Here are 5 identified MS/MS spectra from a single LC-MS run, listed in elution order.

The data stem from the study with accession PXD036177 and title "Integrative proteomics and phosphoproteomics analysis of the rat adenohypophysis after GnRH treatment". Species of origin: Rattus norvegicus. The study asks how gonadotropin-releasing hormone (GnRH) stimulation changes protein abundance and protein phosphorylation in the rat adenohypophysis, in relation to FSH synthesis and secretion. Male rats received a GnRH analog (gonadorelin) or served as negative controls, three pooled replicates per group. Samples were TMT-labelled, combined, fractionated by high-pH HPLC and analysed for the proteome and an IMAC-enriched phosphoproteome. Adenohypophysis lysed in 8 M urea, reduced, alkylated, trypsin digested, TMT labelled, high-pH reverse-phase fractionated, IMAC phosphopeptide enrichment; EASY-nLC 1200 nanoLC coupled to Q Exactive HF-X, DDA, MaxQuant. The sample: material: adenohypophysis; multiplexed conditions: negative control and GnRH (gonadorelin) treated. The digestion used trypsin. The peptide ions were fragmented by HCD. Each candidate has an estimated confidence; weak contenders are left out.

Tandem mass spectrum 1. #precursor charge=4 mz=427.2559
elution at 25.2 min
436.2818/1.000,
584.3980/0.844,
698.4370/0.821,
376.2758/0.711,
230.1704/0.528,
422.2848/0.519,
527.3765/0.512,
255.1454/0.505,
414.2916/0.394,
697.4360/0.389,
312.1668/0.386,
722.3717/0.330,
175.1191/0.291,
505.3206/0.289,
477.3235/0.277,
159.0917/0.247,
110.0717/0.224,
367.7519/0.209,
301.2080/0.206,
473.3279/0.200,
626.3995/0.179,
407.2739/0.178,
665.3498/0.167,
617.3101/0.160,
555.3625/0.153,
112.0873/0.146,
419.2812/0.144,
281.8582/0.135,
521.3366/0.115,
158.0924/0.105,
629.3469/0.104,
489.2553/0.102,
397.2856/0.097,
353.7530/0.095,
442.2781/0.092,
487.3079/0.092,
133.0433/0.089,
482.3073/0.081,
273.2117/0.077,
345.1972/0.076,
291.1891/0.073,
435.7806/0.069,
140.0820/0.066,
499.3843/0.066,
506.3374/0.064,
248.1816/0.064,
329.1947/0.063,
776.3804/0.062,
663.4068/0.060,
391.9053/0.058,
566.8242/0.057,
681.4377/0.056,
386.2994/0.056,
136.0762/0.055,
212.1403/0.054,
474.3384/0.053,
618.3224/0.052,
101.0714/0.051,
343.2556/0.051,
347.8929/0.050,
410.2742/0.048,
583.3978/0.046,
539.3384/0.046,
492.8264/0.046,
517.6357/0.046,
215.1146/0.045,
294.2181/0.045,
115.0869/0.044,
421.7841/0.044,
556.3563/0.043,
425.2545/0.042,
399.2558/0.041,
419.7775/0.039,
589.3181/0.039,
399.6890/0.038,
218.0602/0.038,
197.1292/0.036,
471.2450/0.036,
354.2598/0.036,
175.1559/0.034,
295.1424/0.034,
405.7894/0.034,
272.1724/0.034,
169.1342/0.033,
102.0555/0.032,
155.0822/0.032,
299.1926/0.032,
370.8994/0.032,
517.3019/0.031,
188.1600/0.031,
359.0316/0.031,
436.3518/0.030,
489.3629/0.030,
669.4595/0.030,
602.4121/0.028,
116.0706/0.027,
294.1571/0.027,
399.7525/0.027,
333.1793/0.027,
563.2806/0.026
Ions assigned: y1 +K(tmt) (376.2758), y2 +E (505.3206), y3 +C(cam) (665.3498), y3(2+) (333.1793), y4 +G (722.3717), b1(2+) +(tmt)-K(tmt) (294.2181), b2(2+) +F (367.7519), b3(2+) +H (436.2818), b3(3+) (291.1891), b4(2+) +I (492.8264), b5(2+) +G (521.3366), b5(3+) (347.8929), y2-H2O (487.3079), immonium E (102.0555), immonium H (110.0717), immonium C(cam) (133.0433), whole tag (230.1704)
Sequence: (tmt)-K(tmt)FHIGC(cam)EK(tmt) (near certain, 99%)
Modified residues: a TMT 6/10/11-plex tag on the N-terminus, a TMT 6/10/11-plex tag on K1, carbamidomethylation on C6 and a TMT 6/10/11-plex tag on K8 | Molecular formula: C69[13C]12H131N16[15N]3O18S | Mass error: -0.5 ppm | Share of listed intensity explained: 29% | Cleavages seen: 7 of 7 | Neutral mass: 1704.994 Da | Stretches of unproven order: none

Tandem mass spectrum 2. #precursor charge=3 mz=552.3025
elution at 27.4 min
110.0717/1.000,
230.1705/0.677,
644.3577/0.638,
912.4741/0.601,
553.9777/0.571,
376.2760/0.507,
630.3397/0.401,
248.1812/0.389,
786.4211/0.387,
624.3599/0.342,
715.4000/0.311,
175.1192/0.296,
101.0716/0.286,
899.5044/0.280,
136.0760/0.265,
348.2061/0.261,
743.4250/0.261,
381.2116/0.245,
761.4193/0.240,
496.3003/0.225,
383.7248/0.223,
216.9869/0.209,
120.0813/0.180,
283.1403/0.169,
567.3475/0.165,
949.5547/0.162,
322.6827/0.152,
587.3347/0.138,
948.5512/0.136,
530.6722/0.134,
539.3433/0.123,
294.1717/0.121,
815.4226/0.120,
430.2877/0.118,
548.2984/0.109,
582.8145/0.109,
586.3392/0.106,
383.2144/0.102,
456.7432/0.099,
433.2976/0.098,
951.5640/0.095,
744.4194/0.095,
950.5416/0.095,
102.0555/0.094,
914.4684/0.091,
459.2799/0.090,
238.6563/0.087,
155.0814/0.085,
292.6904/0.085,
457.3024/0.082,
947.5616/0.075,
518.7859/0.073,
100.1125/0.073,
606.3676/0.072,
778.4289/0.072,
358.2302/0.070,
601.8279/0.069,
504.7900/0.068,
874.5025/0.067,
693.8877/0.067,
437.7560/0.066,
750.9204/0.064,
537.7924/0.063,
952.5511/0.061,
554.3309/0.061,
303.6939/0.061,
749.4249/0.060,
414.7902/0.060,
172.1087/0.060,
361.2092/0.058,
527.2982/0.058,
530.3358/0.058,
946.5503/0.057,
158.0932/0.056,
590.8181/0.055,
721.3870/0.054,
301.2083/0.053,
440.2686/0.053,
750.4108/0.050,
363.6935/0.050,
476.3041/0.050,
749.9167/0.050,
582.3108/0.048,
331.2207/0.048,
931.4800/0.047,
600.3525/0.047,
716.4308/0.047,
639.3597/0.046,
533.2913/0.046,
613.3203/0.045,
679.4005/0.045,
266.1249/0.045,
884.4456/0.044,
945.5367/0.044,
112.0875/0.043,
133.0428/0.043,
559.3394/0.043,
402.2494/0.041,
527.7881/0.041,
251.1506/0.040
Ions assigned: y1 +R (175.1192), y3 +NL (402.2494), y4 +M (533.2913), y5 +P (630.3397), y7 +GQ (815.4226), y8 +P (912.4741), y8(2+) (456.7432), b1 +(tmt)-T (331.2207), b2 +Q (459.2799), b3 +Q (587.3347), b4 +G (644.3577), b5 +V (743.4250), y1-NH3 (158.0932), y5-NH3 (613.3203), a3 (559.3394), immonium Q (101.0716), immonium R-NH3 (112.0875), whole tag (230.1705)
Sequence: (tmt)-TQQGVPGQPMNLR (near certain, 99%)
Modified residues: a TMT 6/10/11-plex tag on the N-terminus | Molecular formula: C67[13C]4H120N21[15N]O21S | Mass error: +2.0 ppm | Share of listed intensity explained: 27% | Cleavages seen: 10 of 12 | Neutral mass: 1653.886 Da | Stretches of unproven order: G7-Q8, N11-L12

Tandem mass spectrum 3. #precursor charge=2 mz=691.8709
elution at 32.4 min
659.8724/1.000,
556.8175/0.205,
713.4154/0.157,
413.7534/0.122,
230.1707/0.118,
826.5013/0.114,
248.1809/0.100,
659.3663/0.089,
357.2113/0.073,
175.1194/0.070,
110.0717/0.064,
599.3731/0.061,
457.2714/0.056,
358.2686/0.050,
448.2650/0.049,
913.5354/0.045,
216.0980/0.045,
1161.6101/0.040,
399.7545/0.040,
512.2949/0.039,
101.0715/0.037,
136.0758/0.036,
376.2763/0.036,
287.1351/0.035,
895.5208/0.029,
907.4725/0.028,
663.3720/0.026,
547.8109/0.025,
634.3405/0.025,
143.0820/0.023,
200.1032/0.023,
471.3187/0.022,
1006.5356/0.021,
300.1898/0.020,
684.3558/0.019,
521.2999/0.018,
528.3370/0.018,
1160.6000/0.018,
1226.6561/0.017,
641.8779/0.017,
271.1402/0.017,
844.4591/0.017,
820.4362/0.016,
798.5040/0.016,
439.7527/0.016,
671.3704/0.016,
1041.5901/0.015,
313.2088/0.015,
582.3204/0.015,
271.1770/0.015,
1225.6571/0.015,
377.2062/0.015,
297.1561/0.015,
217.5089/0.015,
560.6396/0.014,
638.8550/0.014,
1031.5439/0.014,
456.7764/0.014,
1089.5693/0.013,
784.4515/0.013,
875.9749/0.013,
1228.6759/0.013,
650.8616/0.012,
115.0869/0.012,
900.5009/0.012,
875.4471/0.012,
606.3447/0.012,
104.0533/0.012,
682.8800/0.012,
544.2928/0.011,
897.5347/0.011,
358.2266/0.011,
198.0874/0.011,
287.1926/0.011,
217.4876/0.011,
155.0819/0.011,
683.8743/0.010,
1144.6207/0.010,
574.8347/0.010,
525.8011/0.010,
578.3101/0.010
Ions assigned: y1 +R (175.1194), y10 (1006.5356), b1 +(tmt)-M(ox) (377.2062), b6 (820.4362), b7 +S (907.4725), y2-NH3 (271.1770), b8-CH4SO (900.5009), b9-CH4SO (1031.5439), b10-CH4SO (1144.6207), precursor-CH4SO(2+) (659.8724), immonium M (104.0533), whole tag (230.1707)
Sequence: (tmt)-M(ox)VSSLGSGMIR (very likely, 90%)
Modified residues: a TMT 6/10/11-plex tag on the N-terminus and oxidation on M1 | Molecular formula: C54[13C]4H104N15[15N]O18S2 | Mass error: +0.9 ppm | Share of listed intensity explained: 37% | Cleavages seen: 4 of 10 | Neutral mass: 1381.727 Da | Stretches of unproven order: V2-G6, G8-I10

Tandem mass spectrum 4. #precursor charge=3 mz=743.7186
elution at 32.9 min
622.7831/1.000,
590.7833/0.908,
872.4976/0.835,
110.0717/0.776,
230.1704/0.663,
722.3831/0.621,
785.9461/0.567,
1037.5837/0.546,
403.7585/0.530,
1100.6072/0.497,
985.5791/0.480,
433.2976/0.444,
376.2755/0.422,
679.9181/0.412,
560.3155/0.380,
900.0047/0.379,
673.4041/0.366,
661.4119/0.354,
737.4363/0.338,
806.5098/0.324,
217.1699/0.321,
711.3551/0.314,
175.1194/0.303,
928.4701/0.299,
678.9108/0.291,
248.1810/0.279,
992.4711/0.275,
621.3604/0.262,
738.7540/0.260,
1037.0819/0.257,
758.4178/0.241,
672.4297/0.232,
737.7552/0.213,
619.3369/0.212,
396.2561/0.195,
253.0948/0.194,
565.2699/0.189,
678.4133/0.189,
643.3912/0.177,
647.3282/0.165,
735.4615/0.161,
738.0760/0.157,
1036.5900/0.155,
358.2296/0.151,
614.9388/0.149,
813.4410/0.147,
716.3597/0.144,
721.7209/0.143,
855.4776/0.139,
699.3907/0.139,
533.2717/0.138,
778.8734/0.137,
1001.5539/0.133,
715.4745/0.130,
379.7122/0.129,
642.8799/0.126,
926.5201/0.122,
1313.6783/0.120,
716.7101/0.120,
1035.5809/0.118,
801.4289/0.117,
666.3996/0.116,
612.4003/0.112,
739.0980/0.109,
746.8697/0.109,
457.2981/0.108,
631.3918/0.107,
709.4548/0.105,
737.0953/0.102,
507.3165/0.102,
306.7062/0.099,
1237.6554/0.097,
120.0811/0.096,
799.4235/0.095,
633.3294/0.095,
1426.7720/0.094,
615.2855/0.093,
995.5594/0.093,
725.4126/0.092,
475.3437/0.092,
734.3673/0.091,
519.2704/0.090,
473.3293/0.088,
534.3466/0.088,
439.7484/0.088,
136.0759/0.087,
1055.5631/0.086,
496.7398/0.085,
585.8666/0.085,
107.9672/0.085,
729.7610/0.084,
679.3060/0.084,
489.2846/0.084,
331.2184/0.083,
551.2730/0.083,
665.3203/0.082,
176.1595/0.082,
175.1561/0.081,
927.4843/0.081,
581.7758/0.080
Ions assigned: y1 +R (175.1194), y5 (560.3155), y6 +L (673.4041), y8 +QA (872.4976), y9 +I (985.5791), y10 +D (1100.6072), y11 +H (1237.6554), y11(2+) (619.3369), b4 (716.3597), b6 +FE (992.4711), b6(2+) (496.7398), b7(2+) +H (565.2699), b8(2+) +D (622.7831), b11(2+) +IQA (778.8734), y8-NH3 (855.4776), b6-CH4SO (928.4701), precursor-CH4SO(3+) (722.3831), immonium H (110.0717), immonium F (120.0811), whole tag (230.1704)
Sequence: (tmt)-M(ox)HTTFEHDIQALGTQVR (near certain, 99%)
Modified residues: a TMT 6/10/11-plex tag on the N-terminus and oxidation on M1 | Molecular formula: C93[13C]4H154N27[15N]O30S | Mass error: +5.8 ppm | Share of listed intensity explained: 34% | Cleavages seen: 8 of 16 | Neutral mass: 2228.134 Da | Stretches of unproven order: M1-T4, F5-E6, Q10-A11, G13-V16

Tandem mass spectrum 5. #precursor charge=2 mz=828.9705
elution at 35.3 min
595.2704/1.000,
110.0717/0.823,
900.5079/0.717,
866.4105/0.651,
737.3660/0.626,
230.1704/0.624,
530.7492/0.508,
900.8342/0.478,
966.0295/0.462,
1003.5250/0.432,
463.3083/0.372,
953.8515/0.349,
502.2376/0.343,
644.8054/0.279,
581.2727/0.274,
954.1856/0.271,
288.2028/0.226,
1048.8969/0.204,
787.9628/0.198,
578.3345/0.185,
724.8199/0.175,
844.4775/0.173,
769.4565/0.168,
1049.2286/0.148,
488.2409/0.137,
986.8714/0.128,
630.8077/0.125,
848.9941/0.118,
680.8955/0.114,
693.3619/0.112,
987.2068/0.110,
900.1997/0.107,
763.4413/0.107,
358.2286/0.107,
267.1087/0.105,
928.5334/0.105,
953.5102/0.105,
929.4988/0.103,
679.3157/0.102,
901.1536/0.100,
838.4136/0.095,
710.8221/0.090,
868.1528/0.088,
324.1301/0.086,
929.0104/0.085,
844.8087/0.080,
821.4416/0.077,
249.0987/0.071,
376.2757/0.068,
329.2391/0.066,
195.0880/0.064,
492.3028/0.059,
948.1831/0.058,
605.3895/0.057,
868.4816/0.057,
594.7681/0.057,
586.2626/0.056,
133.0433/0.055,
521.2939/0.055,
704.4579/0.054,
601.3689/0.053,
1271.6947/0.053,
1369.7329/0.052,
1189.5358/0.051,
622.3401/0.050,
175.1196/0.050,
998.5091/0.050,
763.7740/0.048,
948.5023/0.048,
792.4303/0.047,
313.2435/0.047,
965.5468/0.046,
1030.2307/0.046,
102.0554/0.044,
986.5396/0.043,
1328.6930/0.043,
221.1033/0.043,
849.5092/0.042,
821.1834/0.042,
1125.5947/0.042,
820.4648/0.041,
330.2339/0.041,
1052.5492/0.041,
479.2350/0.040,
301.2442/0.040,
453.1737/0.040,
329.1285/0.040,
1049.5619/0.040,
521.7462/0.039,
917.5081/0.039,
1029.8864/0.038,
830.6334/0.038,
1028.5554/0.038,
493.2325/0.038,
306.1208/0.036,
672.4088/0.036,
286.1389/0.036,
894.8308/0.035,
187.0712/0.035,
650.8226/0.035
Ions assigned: y1 +R (175.1196), y2 +L (288.2028), y9 (1052.5492), y11 +YI (1328.6930), b1 +(tmt)-V (329.2391), b2 +Y (492.3028), b3 +I (605.3895), b4 +V (704.4579), b10 (1369.7329), a1 (301.2442), precursor-NH3(2+) (820.4648), immonium E (102.0554), immonium H (110.0717), whole tag (230.1704)
Sequence: (tmt)-VYIVHGVQEDLR (very likely, 90%)
Modified residues: a TMT 6/10/11-plex tag on the N-terminus | Molecular formula: C72[13C]4H122N19[15N]O21 | Mass error: +4.0 ppm | Share of listed intensity explained: 15% | Cleavages seen: 6 of 11 | Neutral mass: 1655.926 Da | Stretches of unproven order: H5-D10